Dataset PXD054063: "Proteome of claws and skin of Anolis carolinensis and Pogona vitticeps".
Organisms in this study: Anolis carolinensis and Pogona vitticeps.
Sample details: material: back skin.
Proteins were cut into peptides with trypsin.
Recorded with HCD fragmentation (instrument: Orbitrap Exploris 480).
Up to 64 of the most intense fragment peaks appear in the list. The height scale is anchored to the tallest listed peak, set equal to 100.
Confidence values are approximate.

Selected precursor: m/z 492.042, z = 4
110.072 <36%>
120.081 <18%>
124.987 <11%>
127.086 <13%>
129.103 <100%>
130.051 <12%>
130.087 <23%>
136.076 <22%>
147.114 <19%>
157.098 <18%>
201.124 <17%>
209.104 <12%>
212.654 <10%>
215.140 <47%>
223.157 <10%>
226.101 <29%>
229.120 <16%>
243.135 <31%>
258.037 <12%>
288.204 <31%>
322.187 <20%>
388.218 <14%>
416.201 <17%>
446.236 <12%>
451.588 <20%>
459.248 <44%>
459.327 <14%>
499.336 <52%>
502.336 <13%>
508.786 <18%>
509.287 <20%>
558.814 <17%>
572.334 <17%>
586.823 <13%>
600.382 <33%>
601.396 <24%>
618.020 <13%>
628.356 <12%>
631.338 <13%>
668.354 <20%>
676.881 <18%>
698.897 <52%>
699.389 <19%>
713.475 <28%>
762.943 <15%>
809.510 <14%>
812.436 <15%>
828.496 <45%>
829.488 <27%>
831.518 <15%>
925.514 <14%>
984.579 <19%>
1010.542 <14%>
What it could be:
* IEVVKPSDLGVDLTPRVK (prob. 0.99)
Modifications: none; Chemical formula: C88H153N23O27; Share of listed intensity explained: 40%; Bond coverage: 10 of 17; Protein match: Electron transfer flavoprotein subunit beta (ETFB, A0ABM5ET46); Protein's organism: Pogona vitticeps; Measured neutral mass: 1964.139 Da; Order not shown by the fragments: P6-L9, G10-V11, P15-V17
Matched peaks: y1-H2O (129.103), y1-NH3 (130.087), y1 (147.114), a2 (215.140), b2 (243.135), y4 (499.336), y5 (600.382), y17(3+) (618.020), y13(2+) (698.897), y6 (713.475), y14(2+) (762.943), y7 (828.496), y9 (984.579)